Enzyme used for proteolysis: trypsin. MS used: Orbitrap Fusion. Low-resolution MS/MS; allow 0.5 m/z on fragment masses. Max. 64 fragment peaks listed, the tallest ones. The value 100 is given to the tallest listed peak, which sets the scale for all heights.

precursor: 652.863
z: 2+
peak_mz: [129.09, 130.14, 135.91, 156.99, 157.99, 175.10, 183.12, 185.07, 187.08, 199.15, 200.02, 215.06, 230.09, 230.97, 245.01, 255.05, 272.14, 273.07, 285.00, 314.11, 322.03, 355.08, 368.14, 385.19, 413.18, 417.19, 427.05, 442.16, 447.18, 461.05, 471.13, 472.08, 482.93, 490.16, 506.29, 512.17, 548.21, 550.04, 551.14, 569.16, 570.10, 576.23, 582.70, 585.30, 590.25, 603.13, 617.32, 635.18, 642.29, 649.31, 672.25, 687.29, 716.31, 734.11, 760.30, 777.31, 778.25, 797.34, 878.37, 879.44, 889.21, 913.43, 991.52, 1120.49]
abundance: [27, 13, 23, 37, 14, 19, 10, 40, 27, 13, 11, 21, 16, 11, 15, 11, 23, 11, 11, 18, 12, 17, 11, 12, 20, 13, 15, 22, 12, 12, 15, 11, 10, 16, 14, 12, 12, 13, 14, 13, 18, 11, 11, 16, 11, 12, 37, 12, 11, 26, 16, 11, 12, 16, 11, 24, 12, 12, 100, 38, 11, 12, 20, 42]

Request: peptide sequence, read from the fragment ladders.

The neutral mass of the precursor (m/z 652.863, 2+) is 1303.711 Da.

y ladder from the C-terminus, baseline water + proton = 19.018:
y1 175.10: +156.08 = R
y2 272.14: +97.04 = P
y3 385.19: +113.05 = L/I
y4 548.21: +163.02 = Y
y5 649.31: +101.10 = T
y6 777.31: +128.00 = K/Q
y7 878.37: +101.06 = T
y8 991.52: +113.15 = L/I
y9 1120.49: +128.97 = E
Step from the final y ion to the whole peptide (MH+): 184.23 = perhaps A + L/I, or P + S (order unknown)

b series, N-terminal residue first, counted from a proton (1.007):
b2 185.07: +184.06 = perhaps A + L/I, or P + S (order unknown)
b3 314.11: +129.04 = E

Partial sequence: [184.06]ELT(K/Q)TYLPR. L stands for leucine or isoleucine, which have the same mass.

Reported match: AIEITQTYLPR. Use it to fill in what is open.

Gap 184.06 -> AI (184.121)
Total: 1303.714 Da calculated, 1303.711 Da from the precursor.

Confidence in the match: confident
Peak annotations:
175.10 y1 +R
272.14 y2 +P
385.19 y3 +L
548.21 y4 +Y
649.31 y5 +T
777.31 y6 +Q
878.37 y7 +T
991.52 y8 +I
1120.49 y9 +E
617.32 y10++ +I
185.07 b2 +AI
314.11 b3 +E
255.05 y2-NH3
368.14 y3-NH3
760.30 y6-NH3
156.99 a2
135.91 imm. Y
778.25 y6 13C
879.44 y7 13C